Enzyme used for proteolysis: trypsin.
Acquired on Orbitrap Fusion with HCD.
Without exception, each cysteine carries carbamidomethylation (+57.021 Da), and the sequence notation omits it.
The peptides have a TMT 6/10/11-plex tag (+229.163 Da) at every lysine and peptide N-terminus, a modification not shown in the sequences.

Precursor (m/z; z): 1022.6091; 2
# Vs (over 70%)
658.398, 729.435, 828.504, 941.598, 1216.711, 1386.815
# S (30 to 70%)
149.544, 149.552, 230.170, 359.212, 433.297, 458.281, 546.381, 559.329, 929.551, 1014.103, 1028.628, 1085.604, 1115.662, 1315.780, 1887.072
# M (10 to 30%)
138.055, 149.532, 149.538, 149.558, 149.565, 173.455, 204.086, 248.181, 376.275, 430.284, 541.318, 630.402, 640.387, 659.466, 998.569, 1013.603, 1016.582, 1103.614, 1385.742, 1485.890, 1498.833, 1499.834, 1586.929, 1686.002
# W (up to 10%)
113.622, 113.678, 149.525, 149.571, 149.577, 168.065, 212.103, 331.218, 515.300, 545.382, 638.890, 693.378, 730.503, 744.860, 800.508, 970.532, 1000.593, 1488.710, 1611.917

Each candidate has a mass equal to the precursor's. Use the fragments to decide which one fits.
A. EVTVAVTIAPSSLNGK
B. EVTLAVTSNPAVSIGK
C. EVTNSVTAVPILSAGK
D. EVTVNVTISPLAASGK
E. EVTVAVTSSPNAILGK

E, peptide EVTVAVTSSPNAILGK. b and y ions matched to peaks: 17 for A, 11 for B, 9 for C, 11 for D and 26 for E.

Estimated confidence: 99%
What each peak is:
- 212.103: int. PN
- 230.170: intact tag
- 331.218: a1
- 359.212: b1
- 376.275: y1
- 430.284: a2
- 433.297: y2
- 458.281: b2
- 541.318: b3-18
- 546.381: y3
- 559.329: b3
- 630.402: a4
- 640.387: b4-18
- 658.398: b4
- 659.466: y4
- 729.435: b5
- 730.503: y5
- 800.508: a6
- 828.504: b6
- 929.551: b7
- 941.598: y7
- 998.569: b8-18
- 1013.603: precursor-18^2+
- 1014.103: precursor-18^2+ isotope
- 1016.582: b8
- 1028.628: y8
- 1085.604: b9-18
- 1103.614: b9
- 1115.662: y9
- 1216.711: y10
- 1315.780: y11
- 1385.742: b12
- 1386.815: y12
- 1485.890: y13
- 1498.833: b13
- 1499.834: b13 isotope
- 1586.929: y14
- 1611.917: b14
- 1686.002: y15